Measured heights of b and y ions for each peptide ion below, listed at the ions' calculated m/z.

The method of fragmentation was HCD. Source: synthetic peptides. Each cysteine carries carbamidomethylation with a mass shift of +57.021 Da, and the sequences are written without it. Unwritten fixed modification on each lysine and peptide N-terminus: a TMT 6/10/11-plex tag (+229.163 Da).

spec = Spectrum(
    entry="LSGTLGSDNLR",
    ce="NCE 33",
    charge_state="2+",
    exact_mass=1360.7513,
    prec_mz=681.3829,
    mass_to_charge=[175.1190, 288.2030, 343.2543, 402.2459, 430.2863, 487.3078, 517.2729, 588.3555, 604.3049, 661.3264, 701.4395, 758.4610, 774.4105, 845.4930, 875.4581, 932.4796, 960.5200, 1019.5116, 1074.5629, 1187.6470],
    rel=[0.480, 0.070, 0.400, 1.000, 0.170, 0.080, 0.030, 0.150, 0.020, 0.090, 0.170, 0.080, 0.050, 0.050, 0.030, 0.100, 0.380, 0.250, 0.130, 0.060],
    label=["y1", "y2", "b1", "y3", "b2", "b3", "y4", "b4", "y5", "y6", "b5", "b6", "y7", "b7", "y8", "y9", "b8", "y10", "b9", "b10"]
)

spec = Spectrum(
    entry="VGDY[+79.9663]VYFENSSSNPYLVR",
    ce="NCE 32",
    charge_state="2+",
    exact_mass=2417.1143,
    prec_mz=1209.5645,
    mass_to_charge=[175.1190, 274.1874, 329.2386, 386.2601, 387.2714, 501.2870, 550.3348, 647.3875, 744.3167, 761.4304, 843.3851, 848.4625, 935.4945, 1006.4484, 1022.5266, 1136.5695, 1153.5168, 1265.6121, 1282.5594, 1396.6024, 1412.6804, 1575.7438, 1674.8123, 1771.7413, 1917.8419],
    rel=[0.460, 0.100, 0.650, 0.160, 0.130, 1.000, 0.020, 0.360, 0.140, 0.070, 0.200, 0.050, 0.060, 0.190, 0.080, 0.150, 0.120, 0.110, 0.090, 0.050, 0.110, 0.100, 0.050, 0.040, 0.050],
    label=["y1", "y2", "b1", "b2", "y3", "b3", "y4", "y5", "b4", "y6", "b5", "y7", "y8", "b6", "y9", "y10", "b7", "y11", "b8", "b9", "y12", "y13", "y14", "b13", "y15"]
)

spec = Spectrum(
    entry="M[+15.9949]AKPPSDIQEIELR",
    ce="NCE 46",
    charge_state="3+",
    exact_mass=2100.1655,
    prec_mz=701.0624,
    mass_to_charge=[175.1190, 288.2030, 377.2056, 403.2539, 417.2456, 448.2427, 530.3297, 600.3170, 601.3362, 648.8433, 657.8782, 659.3723, 787.4308, 827.4723, 862.9908, 900.5149, 1015.5419, 1102.5739, 1199.6266, 1296.6794],
    rel=[0.970, 1.000, 0.060, 0.060, 0.100, 0.030, 0.340, 0.020, 0.170, 0.050, 0.020, 0.100, 0.090, 0.020, 0.030, 0.630, 0.100, 0.080, 0.150, 0.340],
    label=["y1", "y2", "b1", "b3^2", "y3", "b2", "y4", "y10^2", "b7^2", "y11^2", "b8^2", "y5", "y6", "y12^2", "y13^2", "y7", "y8", "y9", "y10", "y11"]
)

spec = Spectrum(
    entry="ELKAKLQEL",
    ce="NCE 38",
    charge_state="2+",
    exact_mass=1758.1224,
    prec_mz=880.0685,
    mass_to_charge=[359.2128, 472.2969, 629.4285, 644.4236, 685.9706, 700.9657, 749.9998, 814.5211, 829.5547, 859.5450, 900.5919, 930.5822, 1257.8497, 1287.8401, 1400.9241],
    rel=[0.440, 0.240, 0.910, 0.090, 0.600, 0.550, 0.940, 1.000, 0.520, 0.280, 0.270, 0.350, 0.110, 0.130, 0.190],
    label=["b1", "b2", "b5^2", "y7^2", "b6^2", "y8^2", "b7^2", "b8^2", "b3", "y5", "b4", "y6", "b5", "y7", "y8"]
)

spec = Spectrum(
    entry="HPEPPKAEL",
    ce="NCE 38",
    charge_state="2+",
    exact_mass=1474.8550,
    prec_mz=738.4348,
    mass_to_charge=[367.2291, 442.2762, 464.2819, 555.3239, 572.8476, 593.3245, 608.3661, 672.8875, 689.4395, 786.4922, 883.5450, 1012.5876, 1109.6404],
    rel=[1.000, 0.110, 0.020, 0.020, 0.040, 0.210, 0.030, 0.050, 0.040, 0.130, 0.920, 0.040, 0.500],
    label=["b1", "y6^2", "b2", "y8^2", "b6^2", "b3", "b7^2", "b8^2", "y4", "y5", "y6", "y7", "y8"]
)

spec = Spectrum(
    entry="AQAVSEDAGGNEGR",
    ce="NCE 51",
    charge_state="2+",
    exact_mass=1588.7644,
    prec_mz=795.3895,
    mass_to_charge=[175.1190, 232.1404, 301.2073, 361.1830, 429.2659, 475.2259, 500.3030, 532.2474, 589.2689, 599.3714, 660.3060, 686.4034, 775.3329, 815.4460, 930.4730, 991.4075, 1058.5316],
    rel=[0.420, 0.530, 0.840, 0.080, 1.000, 0.030, 0.690, 0.040, 0.060, 0.260, 0.390, 0.100, 0.040, 0.030, 0.100, 0.020, 0.010],
    label=["y1", "y2", "b1", "y3", "b2", "y4", "b3", "y5", "y6", "b4", "y7", "b5", "y8", "b6", "b7", "y10", "b9"]
)

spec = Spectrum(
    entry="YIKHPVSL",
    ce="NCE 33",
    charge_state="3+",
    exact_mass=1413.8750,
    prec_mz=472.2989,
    mass_to_charge=[110.0706, 132.1019, 219.1339, 393.2336, 415.2551, 432.2914, 500.8208, 598.8814],
    rel=[0.040, 0.010, 0.030, 0.010, 0.040, 0.210, 1.000, 0.020],
    label=["immonium H", "y1", "y2", "b1", "y4", "b3^2", "b4^2", "b6^2"]
)

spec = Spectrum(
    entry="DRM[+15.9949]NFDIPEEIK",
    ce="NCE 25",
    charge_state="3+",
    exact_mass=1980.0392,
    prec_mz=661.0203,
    mass_to_charge=[251.1528, 345.1971, 376.2757, 381.6919, 422.7525, 479.2946, 489.3598, 512.7396, 569.2816, 617.8080, 618.4024, 682.3293, 746.8506, 747.4450, 803.3926, 818.9319, 844.4977, 957.5818, 1024.4719, 1137.5560],
    rel=[0.010, 0.040, 0.100, 0.030, 0.480, 0.020, 0.070, 1.000, 0.480, 0.050, 0.120, 0.090, 0.090, 0.050, 0.040, 0.040, 0.470, 0.370, 0.070, 0.180],
    label=["b2^2", "b1", "y1", "b4^2", "y5^2", "y6^2", "y2", "b6^2", "b7^2", "b8^2", "y3", "b9^2", "b10^2", "y4", "b11^2", "y11^2", "y5", "y6", "b6", "b7"]
)

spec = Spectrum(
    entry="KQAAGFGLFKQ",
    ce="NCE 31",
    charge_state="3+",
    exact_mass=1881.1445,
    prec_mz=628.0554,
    mass_to_charge=[147.0764, 294.2177, 326.2050, 358.2470, 393.7655, 429.2841, 457.7948, 504.3343, 531.3290, 559.8398, 587.4281, 616.3818, 651.4027, 689.9160, 715.4867, 764.4868, 786.5238, 821.5082, 857.5609, 868.5449, 914.5824, 968.5767, 1025.5981, 1096.6353, 1167.6724, 1231.7563],
    rel=[0.091, 0.197, 0.061, 0.273, 0.606, 0.788, 0.500, 0.455, 0.712, 0.697, 0.091, 1.000, 0.712, 0.273, 0.045, 0.151, 0.045, 0.470, 0.091, 0.076, 0.091, 0.121, 0.318, 0.151, 0.061, 0.061],
    label=["y1", "b1^2", "y3^2", "b2^2", "b3^2", "b4^2", "b5^2", "y2", "b6^2", "b7^2", "b1", "b8^2", "y3", "b9^2", "b2", "y4", "b3", "y5", "b4", "b10^2", "b5", "y6", "y7", "y8", "y9", "b8"]
)

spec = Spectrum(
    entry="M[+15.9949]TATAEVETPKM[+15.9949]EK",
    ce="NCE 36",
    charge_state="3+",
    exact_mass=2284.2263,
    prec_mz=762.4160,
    mass_to_charge=[376.2757, 377.2056, 478.2533, 505.3183, 549.2904, 553.8358, 604.3597, 650.3381, 652.3537, 668.8810, 718.4152, 721.3752, 782.9365, 817.4472, 818.4550, 850.4178, 868.9789, 904.4974, 949.4862, 955.0212, 1009.6116, 1078.5288, 1106.6644, 1179.5764, 1207.7120, 1336.7546],
    rel=[0.952, 0.524, 0.238, 0.500, 0.286, 1.000, 0.810, 0.262, 0.214, 0.167, 0.286, 0.357, 0.119, 0.119, 0.405, 0.762, 0.143, 0.976, 0.452, 0.405, 0.048, 0.405, 0.524, 0.214, 0.119, 0.119],
    label=["y1", "b1", "b2", "y2", "b3", "y5^2", "y6^2", "b4", "y3", "y7^2", "y8^2", "b5", "y9^2", "b11^2", "y10^2", "b6", "y11^2", "y12^2", "b7", "y13^2", "y4", "b8", "y5", "b9", "y6", "y7"]
)

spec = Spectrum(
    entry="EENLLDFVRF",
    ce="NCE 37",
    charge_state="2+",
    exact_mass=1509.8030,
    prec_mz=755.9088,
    mass_to_charge=[166.0863, 322.1874, 359.2128, 421.2558, 488.2554, 568.3242, 602.2983, 673.3693, 683.3511, 715.3824, 796.4352, 828.4664, 909.5193, 943.4934, 1023.5622, 1090.5618, 1152.6047, 1189.6302],
    rel=[0.020, 0.080, 0.190, 0.300, 0.190, 0.910, 0.340, 0.200, 0.090, 0.430, 0.070, 0.170, 0.050, 1.000, 0.120, 0.190, 0.120, 0.080],
    label=["y1", "y2", "b1", "y3", "b2", "y4", "b3", "b9^2", "y5", "b4", "y6", "b5", "y7", "b6", "y8", "b7", "y9", "b8"]
)

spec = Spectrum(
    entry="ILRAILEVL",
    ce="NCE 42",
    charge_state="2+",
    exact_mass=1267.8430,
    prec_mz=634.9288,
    mass_to_charge=[132.1019, 231.1703, 342.2419, 343.2543, 398.7840, 455.3260, 456.3383, 519.8473, 569.3815, 612.4395, 683.4766, 796.5606, 909.6447, 926.6033, 1038.6873],
    rel=[0.120, 0.110, 0.120, 0.190, 0.170, 0.240, 0.130, 1.000, 0.130, 0.050, 0.040, 0.040, 0.070, 0.100, 0.200],
    label=["y1", "y2", "b4^2", "b1", "b5^2", "b6^2", "b2", "b7^2", "b8^2", "b3", "b4", "b5", "b6", "y8", "b7"]
)